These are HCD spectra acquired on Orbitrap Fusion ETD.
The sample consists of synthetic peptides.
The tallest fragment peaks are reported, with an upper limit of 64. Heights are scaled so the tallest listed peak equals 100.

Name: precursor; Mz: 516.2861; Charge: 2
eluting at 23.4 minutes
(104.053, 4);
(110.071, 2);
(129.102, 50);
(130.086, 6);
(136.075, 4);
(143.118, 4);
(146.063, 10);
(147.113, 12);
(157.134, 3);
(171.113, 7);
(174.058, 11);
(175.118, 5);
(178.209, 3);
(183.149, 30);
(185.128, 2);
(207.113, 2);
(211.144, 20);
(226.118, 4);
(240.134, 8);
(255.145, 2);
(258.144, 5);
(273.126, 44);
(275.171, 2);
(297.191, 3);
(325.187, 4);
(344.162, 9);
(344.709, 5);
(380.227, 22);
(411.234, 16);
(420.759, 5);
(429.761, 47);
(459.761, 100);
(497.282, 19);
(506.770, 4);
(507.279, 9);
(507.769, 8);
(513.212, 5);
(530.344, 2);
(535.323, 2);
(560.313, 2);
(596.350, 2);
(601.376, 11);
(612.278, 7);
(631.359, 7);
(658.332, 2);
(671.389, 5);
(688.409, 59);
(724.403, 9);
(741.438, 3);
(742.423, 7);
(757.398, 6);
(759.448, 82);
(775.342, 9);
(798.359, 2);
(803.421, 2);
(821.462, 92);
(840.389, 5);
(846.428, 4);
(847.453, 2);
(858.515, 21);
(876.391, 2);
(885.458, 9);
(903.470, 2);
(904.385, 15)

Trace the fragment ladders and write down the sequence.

The precursor appears at m/z 516.2861 with charge 2+; its neutral mass is 1030.558 Da.

y ladder, starting at 19.018 for water plus a proton, read from the C-terminus:
y1 147.113: +128.095 = K
y2 275.171: +128.058 = Q
y4 530.344: +255.173 = possibly R + V (order not shown)
y5 601.376: +71.032 = A
y6 688.409: +87.033 = S
y7 759.448: +71.039 = A
y8 858.515: +99.067 = V
Gap between the last y ion and the whole peptide (MH+): 173.05 = M with the terminal +42.01

b series | from N-terminus | start H+ (1.007):
b1 174.058: +173.051 = M with the terminal +42.01
b2 273.126: +99.068 = V
b3 344.162: +71.036 = A
b 658.332: +314.170 = possibly K + W (order not shown)
b 757.398: +99.066 = V
b 885.458: +128.060 = Q
Interval from the last b ion to the full peptide (MH+ less H2O): 128.10 = K

b 658.332 plus y 530.344 differs from the neutral mass plus two protons by 156.10 = R

So the match is [+42.0106]-MVASARVQK, and its mass works out to 1030.559 Da.

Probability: 99%
Interpreted peaks: 104.053 = immonium M, 129.102 = y1-18, 130.086 = y1-17, 143.118 = int. VA-28, 146.063 = a1, 147.113 = y1, 171.113 = int. VA, 174.058 = b1, 258.144 = y2-17, 273.126 = b2, 275.171 = y2, 344.162 = b3, 344.709 = y6^2+, 380.227 = y7^2+, 420.759 = y8-18^2+, 429.761 = y8^2+, 507.279 = parent-18^2+, 507.769 = parent-17^2+, 530.344 = y4, 601.376 = y5, 658.332 = b6, 671.389 = y6-17, 688.409 = y6, 741.438 = y7-18, 742.423 = y7-17, 757.398 = b7, 759.448 = y7, 858.515 = y8, 885.458 = b8
Apparently also in the isolation window: LPPGAVPPGAR [z=2] - 175.118 = y1, 211.144 = b2, 497.282 = y5, 535.323 = b6, 596.350 = y6, 724.403 = y8, 821.462 = y9